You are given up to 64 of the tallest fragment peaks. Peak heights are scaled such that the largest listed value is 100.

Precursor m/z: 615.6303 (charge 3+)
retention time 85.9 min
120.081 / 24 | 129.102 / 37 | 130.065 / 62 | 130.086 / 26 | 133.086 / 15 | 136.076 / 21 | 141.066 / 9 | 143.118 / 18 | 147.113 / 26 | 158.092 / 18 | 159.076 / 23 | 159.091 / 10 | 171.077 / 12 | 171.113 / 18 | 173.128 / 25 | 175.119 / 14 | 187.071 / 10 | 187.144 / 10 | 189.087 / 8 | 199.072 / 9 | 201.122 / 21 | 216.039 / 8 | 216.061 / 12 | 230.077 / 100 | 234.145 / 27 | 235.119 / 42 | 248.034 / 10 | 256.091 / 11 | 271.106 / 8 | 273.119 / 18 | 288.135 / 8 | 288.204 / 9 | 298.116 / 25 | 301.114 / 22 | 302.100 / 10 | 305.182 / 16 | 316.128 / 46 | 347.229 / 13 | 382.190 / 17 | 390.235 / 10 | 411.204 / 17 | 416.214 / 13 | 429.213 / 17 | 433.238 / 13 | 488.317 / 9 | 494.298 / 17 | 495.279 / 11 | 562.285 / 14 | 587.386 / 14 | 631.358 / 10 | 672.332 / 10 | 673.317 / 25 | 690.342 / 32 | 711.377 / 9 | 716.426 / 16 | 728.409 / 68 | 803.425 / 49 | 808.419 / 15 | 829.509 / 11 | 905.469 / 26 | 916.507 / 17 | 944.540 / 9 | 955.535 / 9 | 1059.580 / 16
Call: GGDASTDNATNIPHFISK (99%)
Modifications: none | Elemental formula: C78H121N23O29 | Precursor mass error: -0.5 ppm | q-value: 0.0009 | Measured neutral mass: 1843.869 Da | Residues whose order the peaks leave open: G1-D3, S5-T10, N11-I12
Peak identities:
120.081 / 24 imm F | 129.102 / 37 y1-H2O | 130.065 / 62 none | 130.086 / 26 y1-NH3 | 133.086 / 15 none | 136.076 / 21 none | 141.066 / 9 none | 143.118 / 18 none | 147.113 / 26 y1 | 158.092 / 18 none | 159.076 / 23 none | 159.091 / 10 none | 171.077 / 12 none | 171.113 / 18 none | 173.128 / 25 none | 175.119 / 14 none | 187.071 / 10 none | 187.144 / 10 none | 189.087 / 8 none | 199.072 / 9 none | 201.122 / 21 none | 216.039 / 8 none | 216.061 / 12 none | 230.077 / 100 b3 | 234.145 / 27 y2 | 235.119 / 42 none | 248.034 / 10 none | 256.091 / 11 none | 271.106 / 8 none | 273.119 / 18 a4 | 288.135 / 8 none | 288.204 / 9 none | 298.116 / 25 none | 301.114 / 22 b4 | 302.100 / 10 none | 305.182 / 16 none | 316.128 / 46 none | 347.229 / 13 y3 | 382.190 / 17 internal PHF | 390.235 / 10 none | 411.204 / 17 none | 416.214 / 13 none | 429.213 / 17 none | 433.238 / 13 none | 488.317 / 9 none | 494.298 / 17 y4 | 495.279 / 11 none | 562.285 / 14 none | 587.386 / 14 none | 631.358 / 10 y5 | 672.332 / 10 none | 673.317 / 25 none | 690.342 / 32 none | 711.377 / 9 y6-NH3 | 716.426 / 16 none | 728.409 / 68 y6 | 803.425 / 49 none | 808.419 / 15 none | 829.509 / 11 none | 905.469 / 26 none | 916.507 / 17 none | 944.540 / 9 none | 955.535 / 9 y8 | 1059.580 / 16 none
Likely interfering peptide: VADDLEVSIIR/2 at m/z 615.34, with b2 171.113, y1 175.119, y2 288.204, y4 488.317, y5 587.386, y6 716.426, y7 829.509, y8 944.540

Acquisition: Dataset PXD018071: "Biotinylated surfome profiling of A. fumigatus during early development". Sample species: Aspergillus fumigatus CEA10. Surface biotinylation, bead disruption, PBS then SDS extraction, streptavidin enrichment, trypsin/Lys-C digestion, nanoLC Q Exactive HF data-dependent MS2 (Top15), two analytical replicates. Sample details: strain: CEA10; extract: SDS buffer extract. The sample was digested using trypsin. MS used: Q Exactive HF.